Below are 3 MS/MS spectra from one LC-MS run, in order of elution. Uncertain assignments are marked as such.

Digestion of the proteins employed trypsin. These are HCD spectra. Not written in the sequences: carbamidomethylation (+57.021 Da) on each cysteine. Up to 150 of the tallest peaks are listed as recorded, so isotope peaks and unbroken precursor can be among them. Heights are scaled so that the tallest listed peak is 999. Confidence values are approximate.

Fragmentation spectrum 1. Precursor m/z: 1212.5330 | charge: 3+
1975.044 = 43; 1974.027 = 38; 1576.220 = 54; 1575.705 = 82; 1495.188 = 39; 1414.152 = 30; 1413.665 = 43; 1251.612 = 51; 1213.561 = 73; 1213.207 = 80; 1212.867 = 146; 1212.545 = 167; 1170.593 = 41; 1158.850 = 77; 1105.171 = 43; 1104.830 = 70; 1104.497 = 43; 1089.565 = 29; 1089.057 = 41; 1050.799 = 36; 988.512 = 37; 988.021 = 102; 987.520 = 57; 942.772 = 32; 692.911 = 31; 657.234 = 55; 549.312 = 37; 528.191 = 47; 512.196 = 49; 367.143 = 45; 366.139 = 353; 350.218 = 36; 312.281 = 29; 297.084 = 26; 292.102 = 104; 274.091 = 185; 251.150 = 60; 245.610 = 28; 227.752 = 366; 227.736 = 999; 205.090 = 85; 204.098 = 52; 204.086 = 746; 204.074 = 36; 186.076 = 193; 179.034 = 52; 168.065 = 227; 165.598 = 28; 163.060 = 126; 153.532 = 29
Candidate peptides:
1) LHVAQPENDSHVALLK, glycosylated (about 1865 Da of glycan, composition uncertain), 90%
Interpreted peaks:
ox HexNAc-2H2O 168.065
ox HexNAc-H2O 186.076
ox HexNAc 204.086
ox HexNAc isotope 205.090
b2 251.150
b3 350.218
ox HexHexNAc 366.139
ox HexHexNAc isotope 367.143
ox Hex2HexNAc 528.191
b5 549.312
Y1(2+) 987.520
Y1(2+) isotope 988.021
Y2(2+) 1089.057
Y2(2+) isotope 1089.565
Y1 1974.027
Y1 isotope 1975.044

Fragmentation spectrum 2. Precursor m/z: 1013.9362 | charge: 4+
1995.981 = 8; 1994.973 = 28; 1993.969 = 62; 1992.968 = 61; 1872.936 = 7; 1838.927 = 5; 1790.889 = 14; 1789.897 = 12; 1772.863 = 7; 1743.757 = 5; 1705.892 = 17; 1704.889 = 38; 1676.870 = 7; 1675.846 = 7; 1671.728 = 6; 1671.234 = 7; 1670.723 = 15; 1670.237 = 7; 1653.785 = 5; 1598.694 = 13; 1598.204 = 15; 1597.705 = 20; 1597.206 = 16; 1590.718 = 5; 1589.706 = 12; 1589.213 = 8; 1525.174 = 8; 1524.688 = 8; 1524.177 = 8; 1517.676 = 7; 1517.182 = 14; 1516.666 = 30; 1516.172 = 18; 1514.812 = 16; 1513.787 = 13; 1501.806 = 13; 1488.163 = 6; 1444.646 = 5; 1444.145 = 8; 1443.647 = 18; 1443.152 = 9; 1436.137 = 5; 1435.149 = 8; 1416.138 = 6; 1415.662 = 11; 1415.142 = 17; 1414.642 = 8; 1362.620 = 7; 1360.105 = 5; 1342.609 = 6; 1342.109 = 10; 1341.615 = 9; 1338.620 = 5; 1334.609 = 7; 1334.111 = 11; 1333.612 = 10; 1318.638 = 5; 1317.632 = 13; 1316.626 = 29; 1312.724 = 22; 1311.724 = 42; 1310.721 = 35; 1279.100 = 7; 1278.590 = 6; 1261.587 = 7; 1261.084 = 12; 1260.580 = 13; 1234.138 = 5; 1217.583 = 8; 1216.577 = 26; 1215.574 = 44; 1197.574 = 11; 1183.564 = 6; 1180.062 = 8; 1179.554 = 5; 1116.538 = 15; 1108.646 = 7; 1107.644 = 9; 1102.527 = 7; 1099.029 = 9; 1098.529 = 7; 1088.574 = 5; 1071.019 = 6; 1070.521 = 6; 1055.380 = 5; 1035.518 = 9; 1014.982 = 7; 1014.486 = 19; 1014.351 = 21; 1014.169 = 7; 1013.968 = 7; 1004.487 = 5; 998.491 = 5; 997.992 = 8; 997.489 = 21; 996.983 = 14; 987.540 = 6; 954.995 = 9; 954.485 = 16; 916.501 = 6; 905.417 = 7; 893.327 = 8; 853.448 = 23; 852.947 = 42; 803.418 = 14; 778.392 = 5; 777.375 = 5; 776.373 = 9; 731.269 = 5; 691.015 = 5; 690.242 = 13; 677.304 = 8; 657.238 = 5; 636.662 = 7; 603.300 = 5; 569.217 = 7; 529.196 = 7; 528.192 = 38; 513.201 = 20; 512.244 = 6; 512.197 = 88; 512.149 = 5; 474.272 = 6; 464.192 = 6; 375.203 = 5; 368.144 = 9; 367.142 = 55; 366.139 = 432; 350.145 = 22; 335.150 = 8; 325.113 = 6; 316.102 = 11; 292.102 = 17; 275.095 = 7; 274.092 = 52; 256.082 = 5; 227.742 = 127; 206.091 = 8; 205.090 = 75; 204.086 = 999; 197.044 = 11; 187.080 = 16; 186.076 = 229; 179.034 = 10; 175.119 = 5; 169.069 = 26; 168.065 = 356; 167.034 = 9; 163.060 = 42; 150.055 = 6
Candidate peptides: no confident match

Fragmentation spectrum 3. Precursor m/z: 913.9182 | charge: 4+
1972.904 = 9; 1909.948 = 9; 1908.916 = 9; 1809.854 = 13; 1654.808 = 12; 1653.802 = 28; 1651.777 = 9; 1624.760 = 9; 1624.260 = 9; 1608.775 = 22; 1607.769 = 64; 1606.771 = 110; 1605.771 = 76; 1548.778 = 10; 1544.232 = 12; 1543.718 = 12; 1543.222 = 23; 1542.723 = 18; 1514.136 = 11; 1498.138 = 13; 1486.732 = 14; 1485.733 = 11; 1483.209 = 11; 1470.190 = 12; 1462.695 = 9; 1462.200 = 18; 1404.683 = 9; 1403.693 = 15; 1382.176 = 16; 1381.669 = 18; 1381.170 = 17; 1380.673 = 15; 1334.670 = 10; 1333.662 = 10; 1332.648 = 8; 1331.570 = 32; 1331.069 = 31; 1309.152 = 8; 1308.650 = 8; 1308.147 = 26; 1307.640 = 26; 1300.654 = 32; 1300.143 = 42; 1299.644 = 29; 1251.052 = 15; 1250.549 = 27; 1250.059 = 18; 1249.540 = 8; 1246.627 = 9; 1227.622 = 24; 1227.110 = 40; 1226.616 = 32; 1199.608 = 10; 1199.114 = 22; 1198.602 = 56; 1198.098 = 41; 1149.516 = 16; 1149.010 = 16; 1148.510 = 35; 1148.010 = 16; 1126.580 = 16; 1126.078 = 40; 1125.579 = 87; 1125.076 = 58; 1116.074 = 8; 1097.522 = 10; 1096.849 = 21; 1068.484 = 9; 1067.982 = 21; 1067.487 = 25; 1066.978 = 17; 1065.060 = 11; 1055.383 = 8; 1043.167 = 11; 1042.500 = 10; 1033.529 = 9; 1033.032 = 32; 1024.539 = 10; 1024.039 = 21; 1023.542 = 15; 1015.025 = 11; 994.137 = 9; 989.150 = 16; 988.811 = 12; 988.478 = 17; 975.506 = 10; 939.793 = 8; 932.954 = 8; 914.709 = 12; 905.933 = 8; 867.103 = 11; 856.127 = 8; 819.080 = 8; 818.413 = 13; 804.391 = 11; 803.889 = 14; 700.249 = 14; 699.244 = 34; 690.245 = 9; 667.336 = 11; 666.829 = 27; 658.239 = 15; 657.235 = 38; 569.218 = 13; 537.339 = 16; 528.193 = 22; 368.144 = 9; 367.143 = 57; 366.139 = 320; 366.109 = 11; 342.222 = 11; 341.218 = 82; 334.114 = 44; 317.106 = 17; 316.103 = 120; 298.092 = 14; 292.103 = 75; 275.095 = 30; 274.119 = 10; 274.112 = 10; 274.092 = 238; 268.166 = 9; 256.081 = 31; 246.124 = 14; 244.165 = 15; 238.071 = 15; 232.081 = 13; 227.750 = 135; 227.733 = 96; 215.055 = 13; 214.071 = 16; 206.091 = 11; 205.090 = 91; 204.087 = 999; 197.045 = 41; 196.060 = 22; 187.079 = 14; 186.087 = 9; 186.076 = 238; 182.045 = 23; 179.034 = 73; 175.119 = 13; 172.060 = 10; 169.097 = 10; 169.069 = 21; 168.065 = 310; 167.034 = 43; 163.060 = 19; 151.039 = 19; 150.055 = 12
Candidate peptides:
1) VSVVNSTLAEAHWDPVPPK, glycosylated (about 1607 Da of glycan, composition uncertain), 90%
Interpreted peaks:
ox HexNAc-2H2O 168.065
ox HexNAc-2H2O isotope 169.069
b2-18 169.097
ox HexNAc-H2O 186.076
ox HexNAc-H2O isotope 187.079
ox HexNAc 204.087
ox HexNAc isotope 205.090
y2 244.165
y3 341.218
y3 isotope 342.222
ox HexHexNAc 366.139
ox HexHexNAc isotope 367.143
ox HexHexNAc 2nd isotope 368.144
ox Hex2HexNAc 528.193
y5 537.339
b15(2+) 803.889
b15(2+) isotope 804.391
Y0(2+) 1023.542
Y0(2+) isotope 1024.039
Y0(2+) 2nd isotope 1024.539
Y1(2+) 1125.076
Y1(2+) isotope 1125.579
Y1(2+) 2nd isotope 1126.078
Y1(2+) 3rd isotope 1126.580
Y1+Fuc(2+) 1198.098
Y1+Fuc(2+) isotope 1198.602
Y1+Fuc(2+) 2nd isotope 1199.114
Y1+Fuc(2+) 3rd isotope 1199.608
Y2(2+) 1226.616
Y2(2+) isotope 1227.110
Y2(2+) 2nd isotope 1227.622
Y2+Fuc(2+) 1299.644
Y2+Fuc(2+) isotope 1300.143
Y2+Fuc(2+) 2nd isotope 1300.654
Y3(2+) 1307.640
Y3(2+) isotope 1308.147
Y3(2+) 2nd isotope 1308.650
Y3(2+) 3rd isotope 1309.152
b15 1606.771
b15 isotope 1607.769
b15 2nd isotope 1608.775